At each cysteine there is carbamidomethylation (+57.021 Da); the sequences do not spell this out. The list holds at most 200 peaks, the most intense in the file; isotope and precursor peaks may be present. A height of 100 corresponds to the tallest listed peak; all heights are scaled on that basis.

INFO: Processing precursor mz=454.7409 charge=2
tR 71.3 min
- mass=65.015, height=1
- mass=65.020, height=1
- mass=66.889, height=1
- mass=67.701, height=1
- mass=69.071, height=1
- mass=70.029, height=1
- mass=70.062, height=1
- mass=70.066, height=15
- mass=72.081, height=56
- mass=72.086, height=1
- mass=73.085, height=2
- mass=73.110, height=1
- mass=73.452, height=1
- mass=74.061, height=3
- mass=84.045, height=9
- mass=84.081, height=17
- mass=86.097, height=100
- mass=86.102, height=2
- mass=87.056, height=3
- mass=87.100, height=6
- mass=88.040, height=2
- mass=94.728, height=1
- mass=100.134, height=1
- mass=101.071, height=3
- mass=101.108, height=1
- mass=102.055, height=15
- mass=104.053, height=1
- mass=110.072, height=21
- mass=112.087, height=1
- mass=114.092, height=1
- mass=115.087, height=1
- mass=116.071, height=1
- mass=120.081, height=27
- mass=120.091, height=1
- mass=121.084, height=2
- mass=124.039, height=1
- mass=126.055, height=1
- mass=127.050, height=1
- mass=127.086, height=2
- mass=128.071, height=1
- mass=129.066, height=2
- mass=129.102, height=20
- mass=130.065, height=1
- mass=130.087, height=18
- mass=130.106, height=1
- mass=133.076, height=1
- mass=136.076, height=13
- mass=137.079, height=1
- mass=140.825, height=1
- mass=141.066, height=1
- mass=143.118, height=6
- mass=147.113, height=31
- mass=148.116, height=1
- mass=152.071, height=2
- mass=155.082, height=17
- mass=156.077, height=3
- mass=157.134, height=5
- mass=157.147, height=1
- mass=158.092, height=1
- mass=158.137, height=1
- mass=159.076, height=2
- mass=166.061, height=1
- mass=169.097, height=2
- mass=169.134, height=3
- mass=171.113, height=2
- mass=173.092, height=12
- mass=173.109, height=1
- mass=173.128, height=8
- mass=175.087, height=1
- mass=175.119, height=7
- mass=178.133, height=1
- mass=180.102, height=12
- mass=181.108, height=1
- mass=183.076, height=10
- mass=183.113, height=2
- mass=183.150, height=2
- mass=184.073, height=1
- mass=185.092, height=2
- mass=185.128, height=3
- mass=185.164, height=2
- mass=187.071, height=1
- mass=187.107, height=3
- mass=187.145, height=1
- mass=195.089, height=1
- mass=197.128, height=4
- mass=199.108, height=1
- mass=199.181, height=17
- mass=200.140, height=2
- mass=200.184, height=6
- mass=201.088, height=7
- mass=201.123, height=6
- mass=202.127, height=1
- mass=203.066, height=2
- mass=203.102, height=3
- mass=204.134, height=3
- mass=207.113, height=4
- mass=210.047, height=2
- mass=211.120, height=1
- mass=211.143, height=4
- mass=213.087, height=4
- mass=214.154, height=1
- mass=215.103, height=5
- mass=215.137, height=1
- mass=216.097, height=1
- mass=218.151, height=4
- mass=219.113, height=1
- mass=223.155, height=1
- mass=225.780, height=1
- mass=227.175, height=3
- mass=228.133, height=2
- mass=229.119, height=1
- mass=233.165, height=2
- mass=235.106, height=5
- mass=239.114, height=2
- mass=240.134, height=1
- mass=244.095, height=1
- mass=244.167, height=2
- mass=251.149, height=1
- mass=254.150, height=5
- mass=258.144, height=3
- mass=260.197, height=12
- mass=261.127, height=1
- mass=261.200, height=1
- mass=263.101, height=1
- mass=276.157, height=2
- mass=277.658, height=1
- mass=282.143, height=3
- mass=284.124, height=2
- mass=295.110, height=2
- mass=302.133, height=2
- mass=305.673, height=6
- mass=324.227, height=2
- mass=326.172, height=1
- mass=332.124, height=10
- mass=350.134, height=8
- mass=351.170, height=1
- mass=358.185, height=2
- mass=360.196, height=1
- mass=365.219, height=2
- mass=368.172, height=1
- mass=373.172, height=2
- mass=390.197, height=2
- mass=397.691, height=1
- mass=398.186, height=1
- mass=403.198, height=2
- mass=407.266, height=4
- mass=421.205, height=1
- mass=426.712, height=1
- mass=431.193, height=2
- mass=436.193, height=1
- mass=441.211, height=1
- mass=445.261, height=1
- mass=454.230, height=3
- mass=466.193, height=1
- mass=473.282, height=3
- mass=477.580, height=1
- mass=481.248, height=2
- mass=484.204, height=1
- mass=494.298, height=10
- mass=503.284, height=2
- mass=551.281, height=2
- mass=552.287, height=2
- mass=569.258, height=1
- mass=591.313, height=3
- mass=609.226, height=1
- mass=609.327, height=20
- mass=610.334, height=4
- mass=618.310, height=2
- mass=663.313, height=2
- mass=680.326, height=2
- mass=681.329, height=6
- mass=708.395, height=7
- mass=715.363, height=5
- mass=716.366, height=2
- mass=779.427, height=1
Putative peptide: EAVDSFIK, probability 99%
PTMs: none
Formula: C41H65N9O14
Calculated mass: 907.4651 Da
Explained intensity: 57%
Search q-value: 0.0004
Protein's organism: Caenorhabditis elegans
Neutral mass: 907.467 Da
Order not fixed by the main ion series: none
Interpreted peaks: immonium V (72.081) | immonium V 13C (73.085) | immonium E-H2O (84.045) | immonium K-NH3 (84.081) | immonium L/I (86.097) | immonium L/I 13C (87.100) | immonium D (88.040) | immonium K (101.108) | a1 (102.055) | immonium F (120.081) | immonium F 13C (121.084) | y1-H2O (129.102) | y1-NH3 (130.087) | y1-H2O 13C (130.106) | int(AV-CO) (143.118) | y1 (147.113) | y1 13C (148.116) | int(AV) (171.113) | a2 (173.092) | b2-H2O (183.076) | int(VD-CO) (187.107) | b2 (201.088) | int(DS) (203.066) | int(SF-CO) (207.113) | int(VD) (215.103) | int(SF) (235.106) | y2 (260.197) | y2 13C (261.200) | b3-H2O (282.143) | int(VDS-H2O) (284.124) | int(VDS) (302.133) | int(DSF-H2O) (332.124) | int(DSF) (350.134) | int(AVDS) (373.172) | y3 (407.266) | b5-H2O (484.204) | y4 (494.298) | y5-H2O (591.313) | y5 (609.327) | y5 13C (610.334) | y6 (708.395) | y7 (779.427)

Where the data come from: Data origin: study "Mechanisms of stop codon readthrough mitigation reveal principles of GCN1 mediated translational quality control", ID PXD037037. The study covers Caenorhabditis elegans and Homo sapiens. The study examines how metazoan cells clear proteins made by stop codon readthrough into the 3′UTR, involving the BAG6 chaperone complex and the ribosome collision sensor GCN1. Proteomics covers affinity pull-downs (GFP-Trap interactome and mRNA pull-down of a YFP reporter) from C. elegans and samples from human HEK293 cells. The peptides come from proteins digested with trypsin. Instrument: Q Exactive HF, HCD.